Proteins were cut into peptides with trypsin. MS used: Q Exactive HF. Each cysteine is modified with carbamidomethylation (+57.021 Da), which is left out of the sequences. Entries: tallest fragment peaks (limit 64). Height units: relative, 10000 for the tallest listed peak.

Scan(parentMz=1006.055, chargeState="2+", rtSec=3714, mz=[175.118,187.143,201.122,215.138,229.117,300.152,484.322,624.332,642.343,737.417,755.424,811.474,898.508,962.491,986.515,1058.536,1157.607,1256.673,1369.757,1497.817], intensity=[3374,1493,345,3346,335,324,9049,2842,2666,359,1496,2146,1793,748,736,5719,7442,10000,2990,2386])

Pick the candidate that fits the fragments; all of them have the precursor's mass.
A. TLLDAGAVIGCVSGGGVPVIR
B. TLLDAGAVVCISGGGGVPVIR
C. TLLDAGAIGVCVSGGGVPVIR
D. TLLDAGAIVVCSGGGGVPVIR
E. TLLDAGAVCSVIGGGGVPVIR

Answer D: TLLDAGAIVVCSGGGGVPVIR.

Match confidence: 99%
Fragment assignments: 175.118 (y1); 484.322 (y4); 811.474 (y9); 898.508 (y10); 1058.536 (y11); 1157.607 (y12); 1256.673 (y13); 1369.757 (y14); 1497.817 (y16); 215.138 (b2); 642.343 (b7); 755.424 (b8); 624.332 (b7-H2O); 737.417 (b8-H2O); 187.143 (a2); 201.122 (internal LD-CO); 229.117 (internal LD); 300.152 (internal LDA)